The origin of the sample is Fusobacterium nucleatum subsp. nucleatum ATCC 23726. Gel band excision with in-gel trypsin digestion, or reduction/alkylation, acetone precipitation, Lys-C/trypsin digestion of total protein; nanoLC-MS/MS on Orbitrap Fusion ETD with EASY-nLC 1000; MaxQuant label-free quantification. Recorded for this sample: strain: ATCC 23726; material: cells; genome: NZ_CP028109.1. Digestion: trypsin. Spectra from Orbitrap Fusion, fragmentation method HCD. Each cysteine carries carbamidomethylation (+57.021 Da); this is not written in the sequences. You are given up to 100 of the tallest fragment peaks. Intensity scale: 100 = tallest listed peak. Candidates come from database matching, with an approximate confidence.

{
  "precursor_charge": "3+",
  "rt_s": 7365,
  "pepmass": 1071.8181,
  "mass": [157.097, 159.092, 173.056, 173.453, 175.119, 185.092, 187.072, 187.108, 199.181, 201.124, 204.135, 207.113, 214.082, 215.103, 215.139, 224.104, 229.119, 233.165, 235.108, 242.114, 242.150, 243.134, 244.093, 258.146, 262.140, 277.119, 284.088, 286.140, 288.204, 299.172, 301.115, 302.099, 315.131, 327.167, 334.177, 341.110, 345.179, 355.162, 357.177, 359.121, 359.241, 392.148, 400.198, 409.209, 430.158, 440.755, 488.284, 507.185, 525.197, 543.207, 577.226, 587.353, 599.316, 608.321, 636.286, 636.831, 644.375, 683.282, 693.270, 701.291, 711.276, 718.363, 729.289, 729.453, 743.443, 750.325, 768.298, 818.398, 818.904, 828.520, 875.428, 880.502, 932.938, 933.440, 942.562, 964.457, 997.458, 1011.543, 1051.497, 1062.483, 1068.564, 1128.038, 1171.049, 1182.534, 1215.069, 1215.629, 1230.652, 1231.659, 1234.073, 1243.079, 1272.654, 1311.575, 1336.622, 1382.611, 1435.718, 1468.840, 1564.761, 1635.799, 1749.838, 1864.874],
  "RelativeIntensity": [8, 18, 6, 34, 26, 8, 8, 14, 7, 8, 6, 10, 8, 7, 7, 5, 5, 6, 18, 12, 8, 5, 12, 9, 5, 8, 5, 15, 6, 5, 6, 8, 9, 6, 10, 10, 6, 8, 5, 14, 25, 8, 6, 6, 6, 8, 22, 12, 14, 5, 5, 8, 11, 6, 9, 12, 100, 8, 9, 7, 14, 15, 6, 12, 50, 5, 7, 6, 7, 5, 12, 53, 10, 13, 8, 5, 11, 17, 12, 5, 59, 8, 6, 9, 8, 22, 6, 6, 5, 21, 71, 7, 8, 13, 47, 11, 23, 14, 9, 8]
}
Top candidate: N[Deamidated]GEGPSWGSSLFEDNAEYGFGMHVGVEALR (98%)
Modified residues: deamidation on N1
Monoisotopic mass: 3212.4145 Da
Precursor mass error: +5.6 ppm
Share of listed intensity explained: 73%
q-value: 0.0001
Stretches of unproven order: N1-G2, P5-S6, G8-S9, S10-F12
What each peak is: 157.097 is internal VG, 159.092 is W immonium, 173.056 is b2, 175.119 is y1, 185.092 is internal PS, 187.072 is internal GE, 201.124 is internal SL, 224.104 is internal GPS-H2O, 229.119 is internal VE, 242.114 is internal GPS, 244.093 is internal GEG, 277.119 is internal FE, 284.088 is b3-H2O, 286.140 is internal GVE, 288.204 is y2, 301.115 is internal DNA, 302.099 is b3, 315.131 is internal NAE, 341.110 is b4-H2O, 345.179 is internal GSSL, 357.177 is internal GVEA, 359.121 is b4, 359.241 is y3, 392.148 is internal FED, 430.158 is internal EDNA, 440.755 is y8++, 488.284 is y4, 525.197 is b6-H2O, 543.207 is b6, 587.353 is y5, 599.316 is y11-H2O++, 608.321 is y11++, 636.831 is y12++, 644.375 is y6, 701.291 is a7, 711.276 is b7-H2O, 718.363 is y13++, 729.289 is b7, 743.443 is y7, 768.298 is b8-H2O, 818.398 is y15++, 818.904 is y15++ isotope, 875.428 is y16++, 880.502 is y8, 932.938 is y17++, 933.440 is y17++ isotope, 997.458 is y18++, 1011.543 is y9, 1062.483 is y19-NH3++, 1068.564 is y10, 1171.049 is y21++, 1215.629 is y11, 1234.073 is y23-H2O++, 1243.079 is y23++, 1272.654 is y12, 1435.718 is y13, 1564.761 is y14, 1635.799 is y15, 1749.838 is y16, 1864.874 is y17